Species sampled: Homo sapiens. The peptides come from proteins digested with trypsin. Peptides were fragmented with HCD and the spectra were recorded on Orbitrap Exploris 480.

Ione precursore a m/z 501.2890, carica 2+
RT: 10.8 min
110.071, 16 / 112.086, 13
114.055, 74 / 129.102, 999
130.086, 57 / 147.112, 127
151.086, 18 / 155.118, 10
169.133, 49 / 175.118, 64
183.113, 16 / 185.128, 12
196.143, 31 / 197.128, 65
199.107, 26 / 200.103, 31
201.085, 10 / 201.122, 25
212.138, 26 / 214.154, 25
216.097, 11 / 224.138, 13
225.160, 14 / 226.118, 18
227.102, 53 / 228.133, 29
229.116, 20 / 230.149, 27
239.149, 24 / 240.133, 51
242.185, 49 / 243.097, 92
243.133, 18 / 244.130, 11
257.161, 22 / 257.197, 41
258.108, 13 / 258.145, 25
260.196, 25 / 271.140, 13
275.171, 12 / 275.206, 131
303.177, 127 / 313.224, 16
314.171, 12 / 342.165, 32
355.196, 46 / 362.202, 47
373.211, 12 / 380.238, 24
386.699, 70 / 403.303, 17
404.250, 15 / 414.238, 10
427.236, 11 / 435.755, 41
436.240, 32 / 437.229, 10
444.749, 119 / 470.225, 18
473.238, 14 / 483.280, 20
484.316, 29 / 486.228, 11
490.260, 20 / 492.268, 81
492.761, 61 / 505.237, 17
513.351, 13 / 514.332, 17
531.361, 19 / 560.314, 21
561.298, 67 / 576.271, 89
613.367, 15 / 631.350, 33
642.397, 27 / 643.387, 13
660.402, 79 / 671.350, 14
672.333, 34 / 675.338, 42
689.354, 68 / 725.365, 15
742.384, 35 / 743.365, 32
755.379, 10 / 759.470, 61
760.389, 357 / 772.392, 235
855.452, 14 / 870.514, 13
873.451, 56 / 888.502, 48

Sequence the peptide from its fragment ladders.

The neutral mass calculated from the precursor m/z 501.2890 and charge 2+ is 1000.563 Da.

The y ladder begins at 19.018 (water plus a proton) and is read from the C-terminus:
y1 147.112: +128.094 = K
y2 275.171: +128.059 = Q
y3 362.202: +87.031 = S
y4 490.260: +128.058 = Q
y5 561.298: +71.038 = A
y6 689.354: +128.056 = Q
y7 760.389: +71.035 = A
The gap from the last y ion to the whole peptide (MH+) is 241.18, which corresponds to a gap that fits K + L/I (order open)

Beginning at a proton (1.007), read the b ions from the N-terminus:
b2 242.185: +241.178 = a gap that fits K + L/I (order open)
b3 313.224: +71.039 = A

Sequence with mass gaps: {241.178}AQAQSQK.

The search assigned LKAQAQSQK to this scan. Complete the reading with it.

241.178: LK, 241.179 by calculation
Peptide mass: 1000.567 Da (calculated).

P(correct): 99%
Assignments: 147.112: y_1, 275.171: y_2, 362.202: y_3, 490.260: y_4, 561.298: y_5, 689.354: y_6, 760.389: y_7, 444.749: y_8++, 242.185: b_2, 313.224: b_3, 129.102: y_1-H2O, 130.086: y_1-NH3, 257.161: y_2-H2O, 258.145: y_2-NH3, 473.238: y_4-NH3, 671.350: y_6-H2O, 672.333: y_6-NH3, 742.384: y_7-H2O, 743.365: y_7-NH3, 225.160: b_2-NH3, 212.138: b_4-H2O++, 271.140: AQA internal